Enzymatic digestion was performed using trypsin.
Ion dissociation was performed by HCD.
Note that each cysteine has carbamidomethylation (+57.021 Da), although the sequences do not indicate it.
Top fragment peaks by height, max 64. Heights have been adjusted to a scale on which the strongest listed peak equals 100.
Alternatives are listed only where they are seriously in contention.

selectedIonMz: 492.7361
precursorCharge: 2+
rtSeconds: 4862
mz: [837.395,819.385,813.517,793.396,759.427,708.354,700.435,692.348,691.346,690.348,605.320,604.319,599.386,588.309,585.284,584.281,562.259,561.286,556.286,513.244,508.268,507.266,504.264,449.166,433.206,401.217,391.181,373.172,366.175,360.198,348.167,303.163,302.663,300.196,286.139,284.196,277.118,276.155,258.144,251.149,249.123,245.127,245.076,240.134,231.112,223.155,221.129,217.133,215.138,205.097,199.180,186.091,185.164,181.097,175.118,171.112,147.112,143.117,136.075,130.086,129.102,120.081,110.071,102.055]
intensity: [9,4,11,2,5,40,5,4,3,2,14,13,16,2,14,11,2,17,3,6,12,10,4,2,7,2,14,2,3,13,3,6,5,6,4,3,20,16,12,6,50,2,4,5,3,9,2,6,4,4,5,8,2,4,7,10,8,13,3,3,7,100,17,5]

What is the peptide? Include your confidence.
* FEFGIDEK: 0.98

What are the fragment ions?
147.112,y1
276.155,y2
391.181,y3
504.264,y4
561.286,y5
708.354,y6
837.395,y7
277.118,b2
129.102,y1-H2O
130.086,y1-NH3
258.144,y2-H2O
373.172,y3-H2O
690.348,y6-H2O
819.385,y7-H2O
249.123,a2
143.117,internal-GI-CO
171.112,internal-GI
205.097,internal-FG
245.076,internal-DE
286.139,internal-GID
433.206,internal-FGID
102.055,imm. E
120.081,imm. F

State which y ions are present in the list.
y1, y2, y3, y4, y5, y6 and y7.

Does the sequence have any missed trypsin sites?
The peptide contains none.